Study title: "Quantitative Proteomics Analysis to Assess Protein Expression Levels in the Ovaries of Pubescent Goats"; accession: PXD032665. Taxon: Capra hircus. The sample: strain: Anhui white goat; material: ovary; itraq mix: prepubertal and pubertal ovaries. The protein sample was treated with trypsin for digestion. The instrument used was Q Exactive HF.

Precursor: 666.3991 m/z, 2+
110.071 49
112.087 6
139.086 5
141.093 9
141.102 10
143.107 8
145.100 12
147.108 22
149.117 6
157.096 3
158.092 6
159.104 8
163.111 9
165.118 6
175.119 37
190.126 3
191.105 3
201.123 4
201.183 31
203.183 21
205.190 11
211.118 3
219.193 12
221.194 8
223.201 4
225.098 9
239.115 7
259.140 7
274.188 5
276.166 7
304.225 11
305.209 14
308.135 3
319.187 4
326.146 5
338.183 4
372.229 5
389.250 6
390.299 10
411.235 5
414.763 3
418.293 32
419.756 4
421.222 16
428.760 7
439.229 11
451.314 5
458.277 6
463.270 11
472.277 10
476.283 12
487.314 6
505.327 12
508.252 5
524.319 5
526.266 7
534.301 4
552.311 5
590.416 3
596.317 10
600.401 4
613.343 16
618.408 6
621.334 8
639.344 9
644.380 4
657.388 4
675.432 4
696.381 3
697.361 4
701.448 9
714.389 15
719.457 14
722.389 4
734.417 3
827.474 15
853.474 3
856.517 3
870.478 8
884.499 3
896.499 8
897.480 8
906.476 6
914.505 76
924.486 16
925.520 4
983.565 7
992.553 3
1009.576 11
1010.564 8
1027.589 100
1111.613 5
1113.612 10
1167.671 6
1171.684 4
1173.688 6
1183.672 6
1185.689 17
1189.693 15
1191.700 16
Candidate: (+304.21)-ISLTHSLTR (almost certain)
Precursor error: -2.9 ppm; Intensity explained: 47%; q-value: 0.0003; Precursor neutral mass: 1330.784 Da; Order taken from the database: none
Interpreted peaks:
914.51 → y8
110.07 → imm H
175.12 → y1
418.29 → b1
613.34 → y5
714.39 → y6
827.47 → y7
305.21 → cleaved tag
719.46 → b4
476.28 → y4
505.33 → b2
463.27 → b6-H2O++
439.23 → int. SLTH
390.30 → a1
472.28 → b6++
596.32 → y5-NH3
701.45 → b4-H2O
225.10 → int. HS
897.48 → y8-NH3
896.50 → y8-H2O
276.17 → y2
259.14 → y2-NH3
239.12 → int. TH
428.76 → b5++
618.41 → b3
487.31 → b2-H2O
158.09 → y1-NH3
458.28 → y4-H2O
112.09 → imm R-NH3
389.25 → y3
326.15 → int. THS
697.36 → y6-NH3
338.18 → int. HSL
657.39 → precursor-H2O++
201.12 → int. SL
419.76 → b5-H2O++
600.40 → b3-H2O
696.38 → y6-H2O
308.14 → int. THS-H2O
590.42 → a3
211.12 → int. TH-CO
856.52 → b5